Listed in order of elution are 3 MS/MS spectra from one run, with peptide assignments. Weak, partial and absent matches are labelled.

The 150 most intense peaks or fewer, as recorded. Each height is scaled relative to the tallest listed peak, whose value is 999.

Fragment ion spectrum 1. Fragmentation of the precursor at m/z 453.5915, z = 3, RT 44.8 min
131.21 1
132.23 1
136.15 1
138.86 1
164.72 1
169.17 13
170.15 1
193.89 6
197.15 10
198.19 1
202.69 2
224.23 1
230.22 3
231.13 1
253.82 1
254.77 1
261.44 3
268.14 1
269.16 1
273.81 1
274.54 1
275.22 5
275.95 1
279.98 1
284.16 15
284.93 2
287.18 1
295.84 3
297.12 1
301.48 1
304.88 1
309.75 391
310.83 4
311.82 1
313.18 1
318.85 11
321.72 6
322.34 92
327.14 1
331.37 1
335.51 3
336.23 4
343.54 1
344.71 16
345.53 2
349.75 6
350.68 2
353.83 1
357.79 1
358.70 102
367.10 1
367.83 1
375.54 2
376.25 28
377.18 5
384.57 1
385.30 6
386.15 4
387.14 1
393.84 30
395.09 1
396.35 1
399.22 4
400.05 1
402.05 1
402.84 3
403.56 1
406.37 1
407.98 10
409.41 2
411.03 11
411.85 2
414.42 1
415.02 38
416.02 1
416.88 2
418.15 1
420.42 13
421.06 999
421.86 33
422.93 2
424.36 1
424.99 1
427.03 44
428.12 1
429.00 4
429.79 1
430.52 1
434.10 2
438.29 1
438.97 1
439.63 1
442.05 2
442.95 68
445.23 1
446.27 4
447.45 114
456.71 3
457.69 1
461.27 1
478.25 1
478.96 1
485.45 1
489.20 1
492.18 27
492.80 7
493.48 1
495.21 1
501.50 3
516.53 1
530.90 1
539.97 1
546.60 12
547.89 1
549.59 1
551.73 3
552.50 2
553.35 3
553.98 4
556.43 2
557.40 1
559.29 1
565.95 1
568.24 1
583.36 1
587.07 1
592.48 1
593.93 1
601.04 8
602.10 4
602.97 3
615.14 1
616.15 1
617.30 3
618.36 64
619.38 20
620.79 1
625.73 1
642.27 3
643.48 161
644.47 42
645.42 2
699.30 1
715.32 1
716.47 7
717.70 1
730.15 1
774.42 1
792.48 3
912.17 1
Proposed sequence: (+229.16)-RYS(+79.97)PVAK(+229.16) (prob. 0.99)
Molecular formula: C53[13C]8H102N13[15N]2O17P
Mass error: +0.1 ppm
Intensity explained: 80%
Fragment matches: 309.75 b3-98^2 | 322.34 y4^2 | 358.70 b3^2 or b4-98^2 | 376.25 y1 | 377.18 y1 M+1 | 421.06 parent-98^3 | 447.45 y2 | 492.18 b6^2 | 618.36 b3-98 | 619.38 b3-98 M+1 | 643.48 y4 | 644.47 y4 M+1

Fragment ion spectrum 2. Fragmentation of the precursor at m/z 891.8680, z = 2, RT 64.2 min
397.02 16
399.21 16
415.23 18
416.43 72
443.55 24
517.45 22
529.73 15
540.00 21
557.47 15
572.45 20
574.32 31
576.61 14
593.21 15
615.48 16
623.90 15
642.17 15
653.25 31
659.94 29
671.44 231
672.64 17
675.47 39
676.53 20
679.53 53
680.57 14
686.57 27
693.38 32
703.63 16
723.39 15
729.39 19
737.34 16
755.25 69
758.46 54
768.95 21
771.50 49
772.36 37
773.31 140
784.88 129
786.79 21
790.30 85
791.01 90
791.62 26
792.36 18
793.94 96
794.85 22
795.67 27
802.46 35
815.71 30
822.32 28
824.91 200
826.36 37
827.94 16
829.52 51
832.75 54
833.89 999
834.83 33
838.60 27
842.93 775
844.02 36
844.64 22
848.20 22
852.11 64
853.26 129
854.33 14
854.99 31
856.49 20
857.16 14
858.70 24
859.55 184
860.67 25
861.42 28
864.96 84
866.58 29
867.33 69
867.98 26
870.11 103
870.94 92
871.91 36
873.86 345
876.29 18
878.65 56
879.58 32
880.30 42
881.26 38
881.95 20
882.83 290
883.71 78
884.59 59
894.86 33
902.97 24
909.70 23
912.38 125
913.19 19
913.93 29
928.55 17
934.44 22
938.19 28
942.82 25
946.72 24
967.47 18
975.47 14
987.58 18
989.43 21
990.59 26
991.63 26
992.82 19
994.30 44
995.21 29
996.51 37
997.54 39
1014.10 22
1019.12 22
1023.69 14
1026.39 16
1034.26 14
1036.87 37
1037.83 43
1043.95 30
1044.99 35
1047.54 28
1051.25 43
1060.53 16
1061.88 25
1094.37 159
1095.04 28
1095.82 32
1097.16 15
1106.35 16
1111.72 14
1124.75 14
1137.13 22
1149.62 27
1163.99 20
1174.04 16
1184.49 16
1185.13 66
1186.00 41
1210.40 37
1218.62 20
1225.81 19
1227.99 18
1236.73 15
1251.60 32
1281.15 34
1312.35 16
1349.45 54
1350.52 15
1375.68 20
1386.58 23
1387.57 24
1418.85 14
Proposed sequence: (+229.16)-S(+79.97)GYSS(+79.97)PGSPGTPGSR (prob. 0.40) or (+229.16)-SGY(+79.97)SS(+79.97)PGSPGTPGSR (prob. 0.25) or (+229.16)-SGYS(+79.97)S(+79.97)PGSPGTPGSR (prob. 0.10) or (+229.16)-S(+79.97)GY(+79.97)SSPGSPGTPGSR (prob. 0.05)
Fragment matches under the best match: 574.32 y6 | 671.44 y7 | 758.46 y8 | 773.31 b5-98 | 842.93 parent-98^2 | 853.26 b5-18 | 854.33 b5-18 M+1 | 882.83 parent-18^2 | 912.38 y10 | 913.19 y10 M+1 | 1094.37 b8-18 | 1349.45 b11-18 | 1350.52 b11-18 M+1 | 1386.58 y14 | 1387.57 y14 M+1

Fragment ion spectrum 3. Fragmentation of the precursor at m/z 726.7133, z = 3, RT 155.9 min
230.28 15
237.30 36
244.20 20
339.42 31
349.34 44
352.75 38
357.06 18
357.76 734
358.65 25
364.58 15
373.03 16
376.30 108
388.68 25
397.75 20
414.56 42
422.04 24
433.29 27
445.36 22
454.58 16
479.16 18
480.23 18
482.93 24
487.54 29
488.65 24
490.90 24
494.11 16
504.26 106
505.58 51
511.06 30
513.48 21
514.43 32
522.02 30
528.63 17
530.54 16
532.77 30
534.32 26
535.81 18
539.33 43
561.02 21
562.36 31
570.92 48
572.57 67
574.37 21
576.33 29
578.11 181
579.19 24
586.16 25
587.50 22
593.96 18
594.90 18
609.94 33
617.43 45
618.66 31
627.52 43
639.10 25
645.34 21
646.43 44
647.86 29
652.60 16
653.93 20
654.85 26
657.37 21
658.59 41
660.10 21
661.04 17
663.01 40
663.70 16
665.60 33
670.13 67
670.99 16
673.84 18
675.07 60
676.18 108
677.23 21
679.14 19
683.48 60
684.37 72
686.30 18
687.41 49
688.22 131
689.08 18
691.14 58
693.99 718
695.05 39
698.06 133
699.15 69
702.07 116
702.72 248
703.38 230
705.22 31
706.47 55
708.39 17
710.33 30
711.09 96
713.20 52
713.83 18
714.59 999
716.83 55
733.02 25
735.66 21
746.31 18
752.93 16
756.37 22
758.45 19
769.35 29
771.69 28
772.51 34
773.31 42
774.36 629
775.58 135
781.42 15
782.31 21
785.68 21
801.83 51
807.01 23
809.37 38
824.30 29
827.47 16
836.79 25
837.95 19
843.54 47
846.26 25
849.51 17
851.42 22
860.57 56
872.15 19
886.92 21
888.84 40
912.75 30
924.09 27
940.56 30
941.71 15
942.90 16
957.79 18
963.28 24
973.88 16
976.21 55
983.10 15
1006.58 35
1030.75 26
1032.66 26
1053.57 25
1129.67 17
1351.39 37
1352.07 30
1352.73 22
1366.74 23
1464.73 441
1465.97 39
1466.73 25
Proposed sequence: (+229.16)-TEWQPS(+79.97)PTDIPLQK(+229.16) (prob. 0.95)
Molecular formula: C90[13C]8H155N20[15N]2O31P
Mass error: +0.2 ppm
Intensity explained: 47%
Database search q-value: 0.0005
Fragment matches: 357.76 y4^2 | 376.30 y1 | 504.26 y2 | 617.43 y3 | 646.43 b3 | 676.18 b9^2 | 693.99 parent-98^3 | 702.72 y10^2 | 714.59 y4 | 774.36 b4 | 940.56 b6-98 | 941.71 b6-98 M+1 | 1366.74 b10-98 | 1464.73 b10

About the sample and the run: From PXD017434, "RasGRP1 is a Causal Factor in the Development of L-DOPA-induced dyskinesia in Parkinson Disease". Material from Mus musculus was analysed. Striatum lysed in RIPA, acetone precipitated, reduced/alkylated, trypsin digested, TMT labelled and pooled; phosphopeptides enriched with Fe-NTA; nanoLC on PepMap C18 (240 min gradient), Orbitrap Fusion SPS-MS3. Recorded for this sample: material: striatum; treatment: L-DOPA; extract: phosphopeptide enrichment (Fe-NTA). The digest was prepared with trypsin. Which instrument and fragmentation? Orbitrap Fusion and CID. Fragments were measured at unit resolution, so match them within 0.5 m/z.